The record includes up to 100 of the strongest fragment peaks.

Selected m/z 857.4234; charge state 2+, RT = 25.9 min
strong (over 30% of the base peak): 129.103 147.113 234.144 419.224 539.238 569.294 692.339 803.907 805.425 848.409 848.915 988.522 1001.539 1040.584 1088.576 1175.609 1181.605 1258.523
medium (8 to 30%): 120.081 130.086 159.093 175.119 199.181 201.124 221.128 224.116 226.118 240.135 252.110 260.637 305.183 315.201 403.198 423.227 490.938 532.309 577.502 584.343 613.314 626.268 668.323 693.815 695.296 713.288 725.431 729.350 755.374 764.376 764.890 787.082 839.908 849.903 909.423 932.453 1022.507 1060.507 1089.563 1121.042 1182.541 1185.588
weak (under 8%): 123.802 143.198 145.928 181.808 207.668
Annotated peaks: 129.103 -> y1-H2O, 130.086 -> y1-NH3, 147.113 -> y1, 159.093 -> imm(W), 234.144 -> y2, 252.110 -> GGH internal, 305.183 -> y3, 419.224 -> y4, 532.309 -> y5, 539.238 -> b5, 626.268 -> b6, 692.339 -> y6, 695.296 -> b7-H2O, 755.374 -> y15-H2O^2, 764.376 -> y15^2, 805.425 -> y7, 848.409 -> prec-H2O^2, 848.915 -> prec-NH3^2, 909.423 -> b9, 1001.539 -> y9, 1022.507 -> b10, 1088.576 -> y10, 1175.609 -> y11, 1182.541 -> b11
Match: WTGGHSSPVLC(+57.02)LNASK
Conf.: confident, 99%
Next best: none
Mods: carbamidomethylation on C11
Chemical formula: C74H116N22O23S
Calculated mass: 1712.8304 Da
Backbone bonds with an ion: 11 of 15
Source protein: WD repeat-containing protein 53 (WDR53, Q7Z5U6)
Organism: Homo sapiens
Observed mass: 1712.832 Da

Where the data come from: The sample comes from Homo sapiens. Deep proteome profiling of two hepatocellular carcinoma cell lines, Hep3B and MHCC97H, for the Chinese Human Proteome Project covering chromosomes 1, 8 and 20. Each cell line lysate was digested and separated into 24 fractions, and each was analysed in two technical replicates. Experimental condition: run type: fraction series; strain: Hep3B; material: cells; health: hepatocellular carcinoma; method: Q Exactive, data-dependent LC-MS/MS; fraction: fraction 13. Peptide fragmentation: HCD.